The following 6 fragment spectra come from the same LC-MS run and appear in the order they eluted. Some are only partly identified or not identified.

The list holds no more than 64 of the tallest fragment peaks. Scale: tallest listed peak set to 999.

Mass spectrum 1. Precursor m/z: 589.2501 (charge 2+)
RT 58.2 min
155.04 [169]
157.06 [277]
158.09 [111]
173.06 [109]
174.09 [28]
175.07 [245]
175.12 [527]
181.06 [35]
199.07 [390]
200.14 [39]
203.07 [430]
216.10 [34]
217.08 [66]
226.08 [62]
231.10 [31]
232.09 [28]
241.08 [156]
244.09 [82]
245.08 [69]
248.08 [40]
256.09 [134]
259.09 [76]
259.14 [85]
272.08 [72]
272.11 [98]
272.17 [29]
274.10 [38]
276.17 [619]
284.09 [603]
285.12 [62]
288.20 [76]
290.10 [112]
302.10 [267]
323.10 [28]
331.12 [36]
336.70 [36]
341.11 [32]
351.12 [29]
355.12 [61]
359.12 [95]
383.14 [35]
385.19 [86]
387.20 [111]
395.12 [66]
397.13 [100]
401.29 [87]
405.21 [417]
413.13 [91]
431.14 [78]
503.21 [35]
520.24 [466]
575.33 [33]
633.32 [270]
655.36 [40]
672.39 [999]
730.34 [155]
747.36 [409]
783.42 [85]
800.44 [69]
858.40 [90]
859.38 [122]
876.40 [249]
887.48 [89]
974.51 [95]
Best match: (fo)-GSEENLDETR [85%]
Peak annotations: 276.17 y2, 284.09 b3-18, 175.12 y1, 520.24 y4, 405.21 y3, 747.36 y6, 199.07 int(SE-18), 633.32 y5, 302.10 b3, 876.40 y7, 155.04 b2-18, 241.08 int(EE-18), 730.34 y6-17, 859.38 y7-17, 387.20 y3-18, 158.09 y1-17, 173.06 b2, 413.13 b4-18, 858.40 y7-18, 259.14 y2-17, 244.09 int(EN), 431.14 b4, 259.09 int(EE), 245.08 int(DE), 217.08 int(SE), 226.08 int(EN-18), 274.10 a3, 503.21 y4-17, 216.10 int(EN-28), 231.10 int(ET)

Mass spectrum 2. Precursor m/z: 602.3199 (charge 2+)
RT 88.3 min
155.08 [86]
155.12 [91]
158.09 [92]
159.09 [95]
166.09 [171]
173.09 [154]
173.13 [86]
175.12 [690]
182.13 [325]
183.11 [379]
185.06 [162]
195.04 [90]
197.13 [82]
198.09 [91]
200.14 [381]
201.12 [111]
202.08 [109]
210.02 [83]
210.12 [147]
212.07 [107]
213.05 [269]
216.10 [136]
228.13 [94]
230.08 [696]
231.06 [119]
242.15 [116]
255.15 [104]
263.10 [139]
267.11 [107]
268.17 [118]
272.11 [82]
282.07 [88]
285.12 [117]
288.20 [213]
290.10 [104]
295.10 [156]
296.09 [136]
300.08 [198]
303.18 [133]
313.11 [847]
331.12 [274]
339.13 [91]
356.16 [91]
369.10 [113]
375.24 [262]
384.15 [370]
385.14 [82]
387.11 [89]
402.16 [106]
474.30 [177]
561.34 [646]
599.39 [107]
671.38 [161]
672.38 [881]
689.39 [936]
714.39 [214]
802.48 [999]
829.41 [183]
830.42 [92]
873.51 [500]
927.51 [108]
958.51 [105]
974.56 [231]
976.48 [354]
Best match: N(deam)NTALQSVSLR [75%] or NN(deam)TALQSVSLR [20%]
The doubt is over which residue is modified.
Peak annotations (top candidate): 802.48 y7, 689.39 y6, 313.11 b3-18, 230.08 b2, 175.12 y1, 561.34 y5, 873.51 y8, 183.11 int(SL-18), 384.15 b4-18, 331.12 b3, 213.05 b2-17, 375.24 y3, 974.56 y9, 288.20 y2, 829.41 b8, 474.30 y4, 671.38 y6-18, 173.09 int(TA), 216.10 int(NT), 242.15 int(LQ), 201.12 int(SL), 202.08 a2, 212.07 b2-18, 402.16 b4, 158.09 y1-17, 198.09 int(NT-18), 173.13 int(SL-28), 155.08 int(TA-18), 385.14 b4-17

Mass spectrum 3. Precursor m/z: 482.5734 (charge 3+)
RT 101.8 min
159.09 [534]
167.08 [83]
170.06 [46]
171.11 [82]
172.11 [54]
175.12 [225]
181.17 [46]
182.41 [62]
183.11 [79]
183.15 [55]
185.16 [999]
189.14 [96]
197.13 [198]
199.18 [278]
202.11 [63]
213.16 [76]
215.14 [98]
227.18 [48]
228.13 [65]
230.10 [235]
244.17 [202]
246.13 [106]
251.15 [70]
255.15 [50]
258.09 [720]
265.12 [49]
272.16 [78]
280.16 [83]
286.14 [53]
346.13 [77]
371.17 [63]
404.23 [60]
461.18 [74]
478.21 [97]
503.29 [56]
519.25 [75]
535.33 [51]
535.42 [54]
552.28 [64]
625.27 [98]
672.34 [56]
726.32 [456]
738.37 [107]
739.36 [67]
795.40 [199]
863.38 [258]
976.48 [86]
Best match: VLPC(cam)LHTFC(cam)E(me)R [70%] or VLPC(cam)LHTFC(cam)ER(me) [15%]
The doubt is over which residue is modified.
Peak annotations (top candidate): 185.16 a2, 726.32 y5, 863.38 y6, 175.12 y1, 625.27 y4, 478.21 y3, 976.48 y7, 213.16 b2, 461.18 y3-17, 371.17 int(LPC(cam))

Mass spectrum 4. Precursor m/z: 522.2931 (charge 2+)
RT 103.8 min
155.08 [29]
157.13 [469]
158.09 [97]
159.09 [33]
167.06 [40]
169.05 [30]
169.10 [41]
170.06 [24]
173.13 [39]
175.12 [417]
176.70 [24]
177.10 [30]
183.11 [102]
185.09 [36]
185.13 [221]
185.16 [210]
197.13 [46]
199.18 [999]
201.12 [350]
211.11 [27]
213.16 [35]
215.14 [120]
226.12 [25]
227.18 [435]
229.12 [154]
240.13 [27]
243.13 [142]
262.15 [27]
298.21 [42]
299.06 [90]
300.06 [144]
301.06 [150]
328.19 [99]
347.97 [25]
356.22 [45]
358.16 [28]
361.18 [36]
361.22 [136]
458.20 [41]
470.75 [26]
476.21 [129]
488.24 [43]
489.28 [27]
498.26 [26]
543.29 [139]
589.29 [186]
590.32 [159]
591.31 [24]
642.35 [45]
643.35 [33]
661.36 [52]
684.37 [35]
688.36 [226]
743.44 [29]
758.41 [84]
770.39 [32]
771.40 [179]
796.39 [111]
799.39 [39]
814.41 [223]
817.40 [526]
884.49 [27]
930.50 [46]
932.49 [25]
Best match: LLEVLS(fo)GER [90%]
Peak annotations: 199.18 a2, 817.40 y7, 227.18 b2, 175.12 y1, 201.12 int(EV-28), 688.36 y6, 185.16 int(VL-28), 589.29 y5, 229.12 int(EV), 243.13 int(LE), 476.21 y4, 215.14 int(LE-28), 328.19 int(VLS(fo)), 158.09 y1-17, 930.50 y8, 356.22 b3, 458.20 y4-18, 799.39 y7-18, 361.18 y3, 213.16 int(VL), 211.11 int(EV-18)

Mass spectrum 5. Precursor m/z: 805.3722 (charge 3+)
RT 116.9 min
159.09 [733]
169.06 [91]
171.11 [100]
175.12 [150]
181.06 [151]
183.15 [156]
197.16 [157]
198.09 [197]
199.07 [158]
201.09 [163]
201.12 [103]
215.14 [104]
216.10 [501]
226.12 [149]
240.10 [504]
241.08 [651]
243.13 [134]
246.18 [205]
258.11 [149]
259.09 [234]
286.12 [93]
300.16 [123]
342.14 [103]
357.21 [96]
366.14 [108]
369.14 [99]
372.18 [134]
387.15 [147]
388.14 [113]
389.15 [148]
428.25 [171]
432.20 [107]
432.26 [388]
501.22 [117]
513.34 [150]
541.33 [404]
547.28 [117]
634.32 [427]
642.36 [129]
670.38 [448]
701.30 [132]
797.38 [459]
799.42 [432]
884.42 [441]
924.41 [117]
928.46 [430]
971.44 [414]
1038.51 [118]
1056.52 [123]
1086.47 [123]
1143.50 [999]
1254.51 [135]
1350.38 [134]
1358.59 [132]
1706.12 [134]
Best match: KVAELEEEQSQGS(fo)SSYSDWVK [90%]
Peak annotations: 1143.50 y10, 159.09 imm. W, 241.08 int(EE-18), 240.10 int(EQ-18), 216.10 int(QS), 797.38 y6, 670.38 b6, 884.42 y7, 799.42 b7, 928.46 b8, 634.32 y5, 971.44 y8, 541.33 b5, 432.26 y3, 259.09 int(EE), 246.18 y2, 198.09 int(QS-18), 428.25 b4, 201.09 int(AE), 513.34 a5, 258.11 int(EQ), 389.15 int(SDW), 387.15 int(EEQ), 1254.51 y11-17, 372.18 int(ELE), 243.13 int(EL), 1358.59 y12, 1056.52 b9, 1086.47 y9, 1038.51 b9-18, 501.22 int(ELEE), 547.28 y4, 215.14 int(EL-28), 171.11 int(VA), 369.14 int(EEQ-18)

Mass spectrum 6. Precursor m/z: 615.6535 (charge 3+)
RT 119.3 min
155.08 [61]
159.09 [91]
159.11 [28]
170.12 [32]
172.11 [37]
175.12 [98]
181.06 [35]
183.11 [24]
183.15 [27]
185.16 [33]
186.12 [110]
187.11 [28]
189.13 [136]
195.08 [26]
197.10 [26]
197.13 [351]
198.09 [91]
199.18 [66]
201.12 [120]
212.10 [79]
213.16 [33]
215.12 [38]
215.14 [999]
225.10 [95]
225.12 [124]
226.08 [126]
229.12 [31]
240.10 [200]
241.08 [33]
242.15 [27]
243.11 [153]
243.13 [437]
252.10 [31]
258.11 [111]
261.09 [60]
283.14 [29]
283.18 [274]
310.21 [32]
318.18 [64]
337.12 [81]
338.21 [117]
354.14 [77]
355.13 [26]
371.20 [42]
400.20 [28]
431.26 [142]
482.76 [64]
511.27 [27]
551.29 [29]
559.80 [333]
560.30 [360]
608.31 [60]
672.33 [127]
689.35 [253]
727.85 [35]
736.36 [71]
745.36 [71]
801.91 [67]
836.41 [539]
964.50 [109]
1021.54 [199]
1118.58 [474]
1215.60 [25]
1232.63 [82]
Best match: ELLEQNPGKFEELER(me) [75%] or ELLEQNPGKFEELE(me)R [15%]
The doubt is over which residue is modified.
Peak annotations (top candidate): 215.14 a2, 836.41 y6, 1118.58 y9, 243.13 b2, 560.30 y4, 559.80 y9(2+), 283.18 int(PGK), 689.35 y5, 240.10 int(EQ-18), 1021.54 y8, 243.11 int(QN), 431.26 y3, 189.13 y1, 225.12 b2-18, 338.21 b3-18, 258.11 int(EQ), 186.12 int(GK), 964.50 y7, 1232.63 y10, 212.10 int(NP), 745.36 y12(2+), 736.36 y12-18(2+), 801.91 y13(2+), 318.18 y2, 482.76 y7(2+), 155.08 int(PG), 608.31 y10-17(2+), 172.11 y1-17, 551.29 y9-17(2+), 511.27 y8(2+), 1215.60 y10-17

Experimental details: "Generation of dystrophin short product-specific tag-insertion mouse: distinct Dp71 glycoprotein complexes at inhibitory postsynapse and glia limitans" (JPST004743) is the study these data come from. Origin (species): Mus musculus. The study built a mouse with a hemagglutinin (HA) tag inserted specifically into the short dystrophin product Dp71, to follow native Dp71 expression in the brain. Anti-HA pull-downs were used to find Dp71 binding partners in synaptic and glial complexes. The one run deposited comes from the tag-insertion (transgenic) mouse. Enzymatic digestion was performed using trypsin. The peptide ions were fragmented by HCD; the mass spectrometer was Q Exactive.